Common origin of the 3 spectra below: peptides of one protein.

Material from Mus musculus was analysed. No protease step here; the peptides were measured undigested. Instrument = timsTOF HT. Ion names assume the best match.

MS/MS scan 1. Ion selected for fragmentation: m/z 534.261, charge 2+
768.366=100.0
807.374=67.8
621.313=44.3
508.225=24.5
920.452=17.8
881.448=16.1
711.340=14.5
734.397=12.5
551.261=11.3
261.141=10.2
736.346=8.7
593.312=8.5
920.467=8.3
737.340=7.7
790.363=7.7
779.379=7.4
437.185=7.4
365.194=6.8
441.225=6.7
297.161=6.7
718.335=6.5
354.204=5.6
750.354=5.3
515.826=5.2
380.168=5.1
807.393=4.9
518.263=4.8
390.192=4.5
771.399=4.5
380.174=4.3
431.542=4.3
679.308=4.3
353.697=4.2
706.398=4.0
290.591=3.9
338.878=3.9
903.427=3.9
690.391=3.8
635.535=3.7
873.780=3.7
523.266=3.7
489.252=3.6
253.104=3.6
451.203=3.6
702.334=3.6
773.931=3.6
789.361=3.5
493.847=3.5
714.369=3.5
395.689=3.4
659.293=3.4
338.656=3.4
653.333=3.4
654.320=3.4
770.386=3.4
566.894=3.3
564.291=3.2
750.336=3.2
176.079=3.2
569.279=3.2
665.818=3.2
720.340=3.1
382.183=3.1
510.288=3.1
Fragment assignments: y2+ 261.141, y6+ 654.320, y7+ 711.340, y8+ 768.366, y9+ 881.448, y9++ 441.225, b6+ 551.261, b7+ 679.308, b8+ 736.346, b9+ 807.374, b10+ 920.452, y8-H2O+ 750.354, b8-H2O+ 718.335, b9-H2O+ 789.361, b9-NH3+ 790.363, b10-NH3+ 903.427, a9+ 779.379, int(LGGH) 365.194, int(GGHQ) 380.168
First choice: DALGGHQGALE
P(correct): 0.99

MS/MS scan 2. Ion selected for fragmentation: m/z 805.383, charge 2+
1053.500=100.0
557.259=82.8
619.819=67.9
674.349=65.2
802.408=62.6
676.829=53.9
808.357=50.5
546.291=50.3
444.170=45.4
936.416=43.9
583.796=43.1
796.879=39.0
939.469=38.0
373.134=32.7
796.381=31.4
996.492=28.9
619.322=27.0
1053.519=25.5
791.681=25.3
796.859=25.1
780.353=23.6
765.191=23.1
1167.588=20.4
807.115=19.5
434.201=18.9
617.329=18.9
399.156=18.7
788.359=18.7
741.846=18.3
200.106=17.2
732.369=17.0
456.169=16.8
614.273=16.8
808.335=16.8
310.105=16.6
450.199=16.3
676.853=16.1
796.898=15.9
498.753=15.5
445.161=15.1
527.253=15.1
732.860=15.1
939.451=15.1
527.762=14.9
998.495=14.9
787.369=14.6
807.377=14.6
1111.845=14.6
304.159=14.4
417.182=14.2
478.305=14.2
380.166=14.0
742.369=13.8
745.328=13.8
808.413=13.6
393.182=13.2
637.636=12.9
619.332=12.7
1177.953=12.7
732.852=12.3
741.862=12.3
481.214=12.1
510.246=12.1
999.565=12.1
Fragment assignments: y2+ 304.159, y4+ 546.291, y5+ 617.329, y6+ 674.349, y7+ 802.408, y8+ 939.469, y9+ 996.492, y9++ 498.753, y10+ 1053.500, y10++ 527.253, y11++ 583.796, y12++ 619.322, y13++ 676.829, b4+ 373.134, b5+ 444.170, b6+ 557.259, b7+ 614.273, b9+ 808.357, b10+ 936.416, y14-NH3++ 732.852, precursor-H2O++ 796.381, precursor-NH3++ 796.859, int(GGHQ) 380.166, precursor-H2O++ isotope 796.879
First choice: GAEDALGGHQGALERE
P(correct): 0.99

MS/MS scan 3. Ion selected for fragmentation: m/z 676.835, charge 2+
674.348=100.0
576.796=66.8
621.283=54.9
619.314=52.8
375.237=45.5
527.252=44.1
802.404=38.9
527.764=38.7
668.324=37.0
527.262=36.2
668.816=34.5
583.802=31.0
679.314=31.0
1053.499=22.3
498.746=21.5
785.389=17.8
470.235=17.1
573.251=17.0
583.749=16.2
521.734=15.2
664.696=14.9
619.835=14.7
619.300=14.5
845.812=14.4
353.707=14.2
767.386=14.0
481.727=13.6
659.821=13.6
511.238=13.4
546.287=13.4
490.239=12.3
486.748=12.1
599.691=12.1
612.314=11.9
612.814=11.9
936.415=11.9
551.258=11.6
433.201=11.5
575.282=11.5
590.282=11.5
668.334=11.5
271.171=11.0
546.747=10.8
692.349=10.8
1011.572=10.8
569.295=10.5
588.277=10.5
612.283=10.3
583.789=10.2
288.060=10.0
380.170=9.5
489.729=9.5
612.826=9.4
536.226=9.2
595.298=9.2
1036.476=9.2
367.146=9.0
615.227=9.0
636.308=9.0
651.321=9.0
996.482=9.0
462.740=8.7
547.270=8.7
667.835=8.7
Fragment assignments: y3+ 433.201, y4+ 546.287, y6+ 674.348, y7+ 802.404, y8++ 470.235, y9+ 996.482, y9++ 498.746, y10+ 1053.499, y10++ 527.262, y11++ 583.802, y12++ 619.314, b6+ 551.258, b7+ 679.314, y7-NH3+ 785.389, y9-NH3++ 490.239, y10-NH3+ 1036.476, y11-NH3++ 575.282, a7+ 651.321, precursor-H2O++ 667.835, precursor-NH3++ 668.324, y10++ isotope 527.764, precursor-H2O++ isotope 668.334
First choice: DALGGHQGALERE
P(correct): 0.99

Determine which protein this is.
Corticoliberin (Crh, Q8CIT0).

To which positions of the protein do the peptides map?
GAEDALGGHQGALERE (127-142), DALGGHQGALE (130-140), DALGGHQGALERE (130-142).

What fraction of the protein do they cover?
Covered residues: 16/187 (9%).